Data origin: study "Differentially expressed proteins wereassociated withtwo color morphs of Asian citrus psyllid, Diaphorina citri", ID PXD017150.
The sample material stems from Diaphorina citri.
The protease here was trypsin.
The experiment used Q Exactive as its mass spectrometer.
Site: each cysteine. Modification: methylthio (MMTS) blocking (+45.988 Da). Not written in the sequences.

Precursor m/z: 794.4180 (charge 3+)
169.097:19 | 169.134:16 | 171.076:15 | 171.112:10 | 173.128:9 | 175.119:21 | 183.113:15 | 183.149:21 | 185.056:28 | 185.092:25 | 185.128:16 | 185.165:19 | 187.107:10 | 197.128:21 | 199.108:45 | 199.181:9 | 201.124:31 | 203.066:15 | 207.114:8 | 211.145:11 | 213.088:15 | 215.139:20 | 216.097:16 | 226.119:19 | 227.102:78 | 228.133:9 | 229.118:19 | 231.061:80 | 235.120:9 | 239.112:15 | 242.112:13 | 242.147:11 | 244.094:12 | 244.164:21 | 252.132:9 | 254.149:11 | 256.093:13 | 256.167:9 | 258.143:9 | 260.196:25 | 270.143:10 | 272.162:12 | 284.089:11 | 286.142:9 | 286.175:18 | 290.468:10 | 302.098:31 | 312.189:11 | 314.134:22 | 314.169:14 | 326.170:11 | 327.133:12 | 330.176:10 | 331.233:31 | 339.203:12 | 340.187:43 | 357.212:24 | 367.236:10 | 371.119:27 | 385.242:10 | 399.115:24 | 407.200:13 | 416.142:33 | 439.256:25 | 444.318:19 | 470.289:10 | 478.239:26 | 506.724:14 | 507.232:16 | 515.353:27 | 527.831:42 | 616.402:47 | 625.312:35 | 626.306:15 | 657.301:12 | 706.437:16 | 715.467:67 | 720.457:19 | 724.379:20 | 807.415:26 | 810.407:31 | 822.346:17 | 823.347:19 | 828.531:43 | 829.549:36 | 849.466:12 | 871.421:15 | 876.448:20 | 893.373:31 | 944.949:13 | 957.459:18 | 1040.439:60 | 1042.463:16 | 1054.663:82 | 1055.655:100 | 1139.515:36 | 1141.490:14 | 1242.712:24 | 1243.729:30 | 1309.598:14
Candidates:
* N[+0.9840]DANPATHAFVTSPELVTALAIK	0.98
Bonds covered: 14 of 22 | Measured neutral mass: 2380.232 Da
Peak assignments: y2 = 260.196 | y3 = 331.233 | y4 = 444.318 | y5 = 515.353 | y6 = 616.402 | y7 = 715.467 | y10 = 1054.663 | y10^2 = 527.831 | y12 = 1242.712 | b2 = 231.061 | b3 = 302.098 | b4 = 416.142 | b8 = 822.346 | b9 = 893.373 | b10 = 1040.439 | b11 = 1139.515 | y9-H2O^2 = 470.289 | b3-H2O = 284.089 | b4-NH3 = 399.115 | b13-H2O = 1309.598 | a2 = 203.066 | int(PAT-H2O) = 252.132 | int(VTA-H2O) = 254.149 | int(ALA) = 256.167 | int(PAT) = 270.143 | int(VTA) = 272.162 | int(TSP) = 286.142 | int(TAL) = 286.175 | int(SPE) = 314.134 | int(PEL) = 340.187 | int(TALA) = 357.212 | int(LVTA) = 385.242 | int(PATH) = 407.200 | int(PELV) = 439.256 | int(PATHA) = 478.239 | int(PATHAF) = 625.312